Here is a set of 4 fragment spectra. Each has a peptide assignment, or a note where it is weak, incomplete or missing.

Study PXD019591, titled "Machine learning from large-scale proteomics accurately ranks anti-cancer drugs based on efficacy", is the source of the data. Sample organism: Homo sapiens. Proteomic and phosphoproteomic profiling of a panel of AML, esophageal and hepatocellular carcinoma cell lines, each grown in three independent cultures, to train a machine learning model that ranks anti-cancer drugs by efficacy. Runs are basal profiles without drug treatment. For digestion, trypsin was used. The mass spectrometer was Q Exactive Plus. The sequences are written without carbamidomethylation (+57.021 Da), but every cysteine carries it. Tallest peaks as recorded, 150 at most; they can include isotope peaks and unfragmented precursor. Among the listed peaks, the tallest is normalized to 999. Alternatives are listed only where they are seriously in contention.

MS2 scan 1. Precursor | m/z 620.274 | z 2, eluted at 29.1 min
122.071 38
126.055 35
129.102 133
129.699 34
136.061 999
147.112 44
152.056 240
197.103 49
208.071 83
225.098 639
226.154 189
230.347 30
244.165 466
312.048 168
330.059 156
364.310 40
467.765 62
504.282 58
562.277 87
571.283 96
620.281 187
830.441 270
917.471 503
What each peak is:
- 147.112: y1 +K
- 244.165: y2 +P
- 504.282: y4 +PY
- 225.098: b2 +SH
- 129.102: y1-18
- 226.154: y2-18
- 830.441: y8-98
- 917.471: y9-98
- 197.103: a2
- 571.283: parent-98^2+
Rank 1: SHSGSIS[Phospho]PYPK (medium) / SHSGS[Phospho]ISPYPK (very low)
These differ only in where the modification sits.

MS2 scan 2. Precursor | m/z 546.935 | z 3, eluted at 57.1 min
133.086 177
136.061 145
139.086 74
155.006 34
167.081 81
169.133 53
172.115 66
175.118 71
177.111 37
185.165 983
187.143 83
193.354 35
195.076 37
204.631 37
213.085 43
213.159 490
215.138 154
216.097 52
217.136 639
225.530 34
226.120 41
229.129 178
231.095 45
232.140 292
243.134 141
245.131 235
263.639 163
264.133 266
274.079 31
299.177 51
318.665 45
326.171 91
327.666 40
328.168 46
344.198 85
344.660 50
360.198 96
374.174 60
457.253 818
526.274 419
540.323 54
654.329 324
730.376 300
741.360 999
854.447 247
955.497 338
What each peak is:
- 175.118: y1 +R
- 232.140: y2 +G
- 360.198: y3 +Q
- 457.253: y4 +P
- 229.129: y4^2+
- 213.159: b2 +LV
- 344.198: b3 +M
- 526.274: y5-98
- 263.639: y5-98^2+
- 654.329: y6-98
- 327.666: y6-98^2+
- 741.360: y7-98
- 854.447: y8-98
- 955.497: y9-98
- 185.165: a2
- 187.143: int(TL-28)
- 213.085: int(ET-18)
- 215.138: int(TL)
- 216.097: int(SQ)
- 217.136: int(ML-28)
- 226.120: int(PQ)
- 231.095: int(ET)
- 243.134: int(LE)
- 245.131: int(ML)
- 374.174: int(MLE)
Rank 1: LVMLETLSQS[Phospho]PQGR (high)
Matched intensity: 80%; Termini: one end was not made by the enzyme; Residues the ladder does not order: L1-V2, L4-S10

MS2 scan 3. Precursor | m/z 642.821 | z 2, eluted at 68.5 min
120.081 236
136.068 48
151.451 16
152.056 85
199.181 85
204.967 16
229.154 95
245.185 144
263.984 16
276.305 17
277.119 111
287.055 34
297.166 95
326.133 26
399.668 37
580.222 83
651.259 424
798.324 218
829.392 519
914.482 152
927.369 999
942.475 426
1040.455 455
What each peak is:
- 245.185: y2 +IL
- 580.222: b5
- 651.259: b6 +A
- 326.133: b6^2+
- 798.324: b7 +F
- 399.668: b7^2+
- 927.369: b8 +E
- 1040.455: b9 +L
- 297.166: b3-98
- 829.392: b8-98
- 942.475: b9-98
- 277.119: int(FE)
- 120.081: imm F
Rank 1: RAS[Phospho]GQAFELIL (high)
Matched intensity: 87%; Termini: one end was not made by the enzyme; Residues the ladder does not order: R1-Q5

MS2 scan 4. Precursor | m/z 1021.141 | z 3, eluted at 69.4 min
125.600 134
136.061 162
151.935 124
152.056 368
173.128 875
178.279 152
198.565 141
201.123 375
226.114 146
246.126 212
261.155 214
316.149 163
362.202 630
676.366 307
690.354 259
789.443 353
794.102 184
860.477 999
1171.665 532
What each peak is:
- 261.155: y2 +NK
- 362.202: y3 +T
- 676.366: y6 +NTV
- 789.443: y7 +I
- 860.477: y8 +A
- 1171.665: y11 +PTL
- 201.123: b2 +SI
- 316.149: b3 +D
- 173.128: a2
Rank 1: SIDSDSLGMECIISGSAS[Phospho]PTLAINTVTNK (low) / SIDSDSLGMECIISGS[Phospho]ASPTLAINTVTNK (very low) / SIDSDSLGMECIIS[Phospho]GSASPTLAINTVTNK (very low) / SIDSDS[Phospho]LGMECIISGSASPTLAINTVTNK (very low)
These differ only in where the modification sits.